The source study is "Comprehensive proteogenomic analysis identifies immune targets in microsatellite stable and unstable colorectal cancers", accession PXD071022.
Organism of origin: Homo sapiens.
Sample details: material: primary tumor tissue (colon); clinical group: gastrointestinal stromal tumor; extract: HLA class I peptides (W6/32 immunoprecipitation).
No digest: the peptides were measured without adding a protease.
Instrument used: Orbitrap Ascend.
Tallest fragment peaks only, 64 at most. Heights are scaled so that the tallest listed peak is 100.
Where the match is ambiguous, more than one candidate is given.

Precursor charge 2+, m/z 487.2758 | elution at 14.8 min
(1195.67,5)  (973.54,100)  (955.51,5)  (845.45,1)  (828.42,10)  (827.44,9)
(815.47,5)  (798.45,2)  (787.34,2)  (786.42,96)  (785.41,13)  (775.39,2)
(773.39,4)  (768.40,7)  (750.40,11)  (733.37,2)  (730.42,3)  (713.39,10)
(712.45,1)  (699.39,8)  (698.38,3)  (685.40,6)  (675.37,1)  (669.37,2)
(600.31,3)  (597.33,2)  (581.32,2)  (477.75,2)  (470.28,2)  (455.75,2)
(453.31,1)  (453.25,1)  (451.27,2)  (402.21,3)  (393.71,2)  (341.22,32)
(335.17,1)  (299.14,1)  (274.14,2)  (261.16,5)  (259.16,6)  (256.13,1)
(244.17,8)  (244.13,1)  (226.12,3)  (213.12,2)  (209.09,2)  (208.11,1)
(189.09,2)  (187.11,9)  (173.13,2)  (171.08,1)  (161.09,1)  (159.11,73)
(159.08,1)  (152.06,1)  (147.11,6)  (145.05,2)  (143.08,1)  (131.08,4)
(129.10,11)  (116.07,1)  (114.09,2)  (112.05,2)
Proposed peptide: SASRPTLNK
Reliability: 90%
PTMs: none
Formula: C40H72N14O14
Precursor mass error: +1.9 ppm
Cleavages seen: 5 of 8
Protein's organism: Homo sapiens
Residues whose order the peaks leave open: S1-A2, S3-R4, P5-T6
Peak assignments:
(1195.67,5)[unassigned]  (973.54,100)[p]  (955.51,5)[unassigned]  (845.45,1)[unassigned]  (828.42,10)[unassigned]  (827.44,9)[b8]
(815.47,5)[y7]  (798.45,2)[y7-NH3]  (787.34,2)[unassigned]  (786.42,96)[unassigned]  (785.41,13)[unassigned]  (775.39,2)[unassigned]
(773.39,4)[unassigned]  (768.40,7)[unassigned]  (750.40,11)[unassigned]  (733.37,2)[unassigned]  (730.42,3)[unassigned]  (713.39,10)[b7]
(712.45,1)[unassigned]  (699.39,8)[unassigned]  (698.38,3)[unassigned]  (685.40,6)[a7]  (675.37,1)[unassigned]  (669.37,2)[unassigned]
(600.31,3)[b6]  (597.33,2)[unassigned]  (581.32,2)[unassigned]  (477.75,2)[unassigned]  (470.28,2)[unassigned]  (455.75,2)[unassigned]
(453.31,1)[unassigned]  (453.25,1)[unassigned]  (451.27,2)[unassigned]  (402.21,3)[b4]  (393.71,2)[unassigned]  (341.22,32)[unassigned]
(335.17,1)[unassigned]  (299.14,1)[unassigned]  (274.14,2)[unassigned]  (261.16,5)[y2]  (259.16,6)[unassigned]  (256.13,1)[unassigned]
(244.17,8)[unassigned]  (244.13,1)[y2-NH3]  (226.12,3)[unassigned]  (213.12,2)[unassigned]  (209.09,2)[unassigned]  (208.11,1)[unassigned]
(189.09,2)[unassigned]  (187.11,9)[unassigned]  (173.13,2)[unassigned]  (171.08,1)[unassigned]  (161.09,1)[unassigned]  (159.11,73)[unassigned]
(159.08,1)[b2]  (152.06,1)[unassigned]  (147.11,6)[y1]  (145.05,2)[unassigned]  (143.08,1)[unassigned]  (131.08,4)[a2]
(129.10,11)[y1-H2O]  (116.07,1)[unassigned]  (114.09,2)[unassigned]  (112.05,2)[unassigned]
Probable second peptide in the scan: SVSTQQPPK, 2+, precursor 486.26. Ions: b2 187.11, y2 244.17, b3 274.14, y3 341.22, y5 597.33, y6 698.38, y7 785.41